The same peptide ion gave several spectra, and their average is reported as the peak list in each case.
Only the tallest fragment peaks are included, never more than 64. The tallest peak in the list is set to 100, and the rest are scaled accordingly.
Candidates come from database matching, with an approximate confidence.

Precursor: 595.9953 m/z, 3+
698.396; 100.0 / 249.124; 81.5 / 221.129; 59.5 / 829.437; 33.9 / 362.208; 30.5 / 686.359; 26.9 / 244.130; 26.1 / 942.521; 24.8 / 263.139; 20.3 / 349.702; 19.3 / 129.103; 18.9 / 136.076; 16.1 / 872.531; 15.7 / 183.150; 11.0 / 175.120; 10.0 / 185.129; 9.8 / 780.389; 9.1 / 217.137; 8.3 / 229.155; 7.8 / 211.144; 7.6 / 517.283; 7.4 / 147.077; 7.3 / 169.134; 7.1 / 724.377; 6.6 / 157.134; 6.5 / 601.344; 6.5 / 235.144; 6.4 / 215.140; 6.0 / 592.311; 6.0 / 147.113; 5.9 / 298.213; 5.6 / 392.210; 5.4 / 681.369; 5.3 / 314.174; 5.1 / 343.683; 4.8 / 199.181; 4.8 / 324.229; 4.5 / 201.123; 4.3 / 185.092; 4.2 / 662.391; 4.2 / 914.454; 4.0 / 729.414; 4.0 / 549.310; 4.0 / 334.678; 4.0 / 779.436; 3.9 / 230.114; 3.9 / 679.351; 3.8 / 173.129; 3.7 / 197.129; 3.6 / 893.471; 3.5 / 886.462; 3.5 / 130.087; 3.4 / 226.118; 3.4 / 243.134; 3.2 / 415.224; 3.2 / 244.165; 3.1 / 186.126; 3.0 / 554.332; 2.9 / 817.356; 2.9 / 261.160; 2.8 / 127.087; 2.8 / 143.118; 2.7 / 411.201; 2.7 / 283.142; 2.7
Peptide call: LRSQSNPMPIIMVTAK, probability 90%
Modifications: none
Formula: C77H136N22O22S2
Theoretical neutral mass: 1784.9641 Da
Explained intensity: 15%
Cleavages seen: 6 of 15
Taxon: Escherichia coli
Assignments:
m/z 127.087: b2-NH3++
m/z 129.103: y1-H2O
m/z 130.087: y1-NH3
m/z 147.113: y1
m/z 201.123: y2-NH3
m/z 334.678: b6-H2O++
m/z 343.683: b6++
m/z 392.210: b7++
m/z 549.310: y5
m/z 662.391: y6
m/z 686.359: b6
m/z 872.531: y8
m/z 886.462: a8
m/z 914.454: b8

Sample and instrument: Species sampled: Escherichia coli. MS2 fragmentation method: HCD.